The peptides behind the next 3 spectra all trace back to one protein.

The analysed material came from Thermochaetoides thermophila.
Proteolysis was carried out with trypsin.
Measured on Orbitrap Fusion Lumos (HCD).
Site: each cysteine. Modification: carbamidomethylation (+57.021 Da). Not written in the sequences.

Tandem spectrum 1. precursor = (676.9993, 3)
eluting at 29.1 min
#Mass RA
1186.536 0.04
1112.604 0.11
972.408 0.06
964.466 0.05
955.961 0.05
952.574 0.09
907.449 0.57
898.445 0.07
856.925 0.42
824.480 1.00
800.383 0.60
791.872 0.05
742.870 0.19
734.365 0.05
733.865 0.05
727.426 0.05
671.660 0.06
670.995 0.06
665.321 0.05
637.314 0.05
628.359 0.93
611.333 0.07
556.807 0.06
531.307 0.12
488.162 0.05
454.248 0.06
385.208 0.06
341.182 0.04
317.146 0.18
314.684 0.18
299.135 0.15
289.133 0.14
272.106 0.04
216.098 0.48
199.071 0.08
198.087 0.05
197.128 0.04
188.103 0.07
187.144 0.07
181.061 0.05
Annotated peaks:
531.307,y4
628.359,y5 +P
314.684,y5(2+)
727.426,y6 +V
824.480,y7 +P
952.574,y8 +K
1112.604,y9 +C
556.807,y9(2+)
742.870,y12(2+) +ENE
800.383,y13(2+) +D
856.925,y14(2+) +L
907.449,y15(2+) +T
964.466,y16(2+) +N
216.098,b2 +TN
317.146,b3 +T
611.333,y5-17
733.865,y12-18(2+)
791.872,y13-17(2+)
898.445,y15-18(2+)
955.961,y16-17(2+)
198.087,b2-18
199.071,b2-17
299.135,b3-18
188.103,a2
670.995,p-18(3+)
197.128,int(PV)
289.133,int(CK)
454.248,int(PPMK)
488.162,int(DENE)
734.365,y12-18(2+) 13C
Match: TNTLDENECKPVPPMKR
Confidence: near certain, 99%

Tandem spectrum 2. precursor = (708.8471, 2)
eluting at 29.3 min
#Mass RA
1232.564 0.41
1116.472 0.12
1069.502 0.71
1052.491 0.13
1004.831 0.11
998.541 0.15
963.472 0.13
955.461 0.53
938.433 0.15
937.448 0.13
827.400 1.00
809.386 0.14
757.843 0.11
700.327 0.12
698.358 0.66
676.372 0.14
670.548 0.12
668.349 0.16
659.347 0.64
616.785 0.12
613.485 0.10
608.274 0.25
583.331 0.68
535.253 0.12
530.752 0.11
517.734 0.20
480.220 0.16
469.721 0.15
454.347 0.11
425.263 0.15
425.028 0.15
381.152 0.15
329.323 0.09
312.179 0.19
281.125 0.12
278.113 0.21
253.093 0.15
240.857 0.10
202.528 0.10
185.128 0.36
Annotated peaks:
312.179,y2 +HR
425.263,y3 +L
583.331,y5 +GT
698.358,y6 +D
827.400,y7 +E
955.461,y8 +Q
1069.502,y9 +N
535.253,y9(2+)
1232.564,y10 +Y
616.785,y10(2+)
185.128,b2 +LA
809.386,y7-18
937.448,y8-18
938.433,y8-17
469.721,y8-17(2+)
608.274,y10-17(2+)
700.327,p-17(2+)
278.113,int(YN)
Match: LAYNQEDGTLHR
Confidence: near certain, 99%

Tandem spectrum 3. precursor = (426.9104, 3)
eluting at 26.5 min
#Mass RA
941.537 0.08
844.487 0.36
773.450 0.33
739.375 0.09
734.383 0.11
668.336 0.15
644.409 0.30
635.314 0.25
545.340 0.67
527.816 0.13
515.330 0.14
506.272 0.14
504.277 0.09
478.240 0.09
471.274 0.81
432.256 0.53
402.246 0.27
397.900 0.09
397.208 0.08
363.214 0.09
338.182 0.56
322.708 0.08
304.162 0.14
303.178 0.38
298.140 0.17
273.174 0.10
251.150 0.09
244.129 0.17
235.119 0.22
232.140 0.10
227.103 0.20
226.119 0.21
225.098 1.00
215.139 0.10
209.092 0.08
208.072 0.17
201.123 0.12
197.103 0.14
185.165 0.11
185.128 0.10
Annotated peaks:
304.162,y2 +ER
432.256,y3 +K
545.340,y4 +L
273.174,y4(2+)
644.409,y5 +V
322.708,y5(2+)
773.450,y6 +E
844.487,y7 +A
941.537,y8 +P
471.274,y8(2+)
527.816,y9(2+) +L
397.900,y10(3+) +H
225.098,b2 +SH
338.182,b3 +L
506.272,b5 +PA
635.314,b6 +E
734.383,b7 +V
197.103,a2
251.150,int(HL)
298.140,int(PAE)
397.208,int(PAEV)
Match: SHLPAEVLKER
Confidence: near certain, 99%

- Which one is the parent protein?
  Succinate dehydrogenase [ubiquinone] flavoprotein subunit, mitochondrial (CTHT_0057970, G0SCP6, Chaetomium thermophilum).

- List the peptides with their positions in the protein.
  LAYNQEDGTLHR (236-247), SHLPAEVLKER (370-380), TNTLDENECKPVPPMKR (631-647).

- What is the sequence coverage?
  Coverage: 40 of 649 residues, 6%.